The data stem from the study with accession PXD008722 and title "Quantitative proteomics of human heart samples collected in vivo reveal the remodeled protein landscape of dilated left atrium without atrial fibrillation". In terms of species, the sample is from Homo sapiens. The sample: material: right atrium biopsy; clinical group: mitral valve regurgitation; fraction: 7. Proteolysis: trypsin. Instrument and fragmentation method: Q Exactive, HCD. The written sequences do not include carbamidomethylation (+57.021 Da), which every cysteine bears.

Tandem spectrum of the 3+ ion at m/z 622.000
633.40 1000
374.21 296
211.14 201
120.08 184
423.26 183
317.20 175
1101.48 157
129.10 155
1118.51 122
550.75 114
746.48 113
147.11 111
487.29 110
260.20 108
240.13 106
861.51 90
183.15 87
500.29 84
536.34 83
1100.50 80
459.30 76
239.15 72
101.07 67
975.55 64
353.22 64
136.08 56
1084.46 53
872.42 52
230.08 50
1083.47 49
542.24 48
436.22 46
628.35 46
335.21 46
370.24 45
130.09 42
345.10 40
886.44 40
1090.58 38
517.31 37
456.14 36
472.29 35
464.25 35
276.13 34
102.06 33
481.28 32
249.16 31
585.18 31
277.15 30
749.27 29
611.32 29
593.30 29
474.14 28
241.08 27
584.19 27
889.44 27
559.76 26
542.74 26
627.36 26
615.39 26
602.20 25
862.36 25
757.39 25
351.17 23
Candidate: QKLFQEDNDIPLYLK
Certainty: confident, 99%
Close rivals: none found
Elemental formula: C86H134N20O26
Monoisotopic mass: 1862.9778 Da
Taxon: Homo sapiens
Neutral mass: 1862.978 Da
Residues whose order the peaks leave open: Q1-L3, Q5-E6
Identified fragments: 147.11 = y1; 260.20 = y2; 423.26 = y3; 536.34 = y4; 633.40 = y5; 317.20 = y5++; 746.48 = y6; 861.51 = y7; 975.55 = y8; 1090.58 = y9; 370.24 = b3; 517.31 = b4; 889.44 = b7; 1118.51 = b9; 559.76 = b9++; 129.10 = y1-H2O; 130.09 = y1-NH3; 239.15 = b2-H2O; 240.13 = b2-NH3; 120.08 = b2-H2O++; 353.22 = b3-NH3; 500.29 = b4-NH3; 627.36 = b5-H2O; 628.35 = b5-NH3; 757.39 = b6-NH3; 872.42 = b7-NH3; 436.22 = b7-H2O++; 1100.50 = b9-H2O; 1101.48 = b9-NH3; 550.75 = b9-H2O++; 101.07 = a1; 183.15 = int IP-CO; 211.14 = int IP; 230.08 = int DN; 249.16 = int LY-CO; 276.13 = int FQ; 277.15 = int LY; 345.10 = int DND; 374.21 = int PLY; 474.14 = int EDND; 487.29 = int IPLY; 102.06 = immonium E; 136.08 = immonium Y